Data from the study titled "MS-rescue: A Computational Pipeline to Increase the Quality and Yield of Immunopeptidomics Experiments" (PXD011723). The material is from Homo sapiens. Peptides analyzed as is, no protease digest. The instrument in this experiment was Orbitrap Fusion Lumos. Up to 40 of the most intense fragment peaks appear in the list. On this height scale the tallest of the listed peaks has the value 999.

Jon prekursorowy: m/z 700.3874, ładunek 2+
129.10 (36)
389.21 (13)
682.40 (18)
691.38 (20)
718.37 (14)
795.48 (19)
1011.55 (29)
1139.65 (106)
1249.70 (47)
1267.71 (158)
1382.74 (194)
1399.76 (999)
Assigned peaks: [(389.21, "y3"), (718.37, "y6"), (682.40, "b6"), (795.48, "b7"), (1011.55, "b9"), (1139.65, "b10"), (1267.71, "b11"), (1249.70, "b11-H2O"), (691.38, "parent-H2O^2"), (1399.76, "parent")]
Potential peptides: {"RSNPKVLSEKQN": "very likely"}
Elemental formula: C58H102N20O20 | Calculated monoisotopic mass: 1398.7579 Da | Mass error: +1.7 ppm | Measured neutral mass: 1398.760 Da | Order not fixed by the main ion series: R1-V6, S8-E9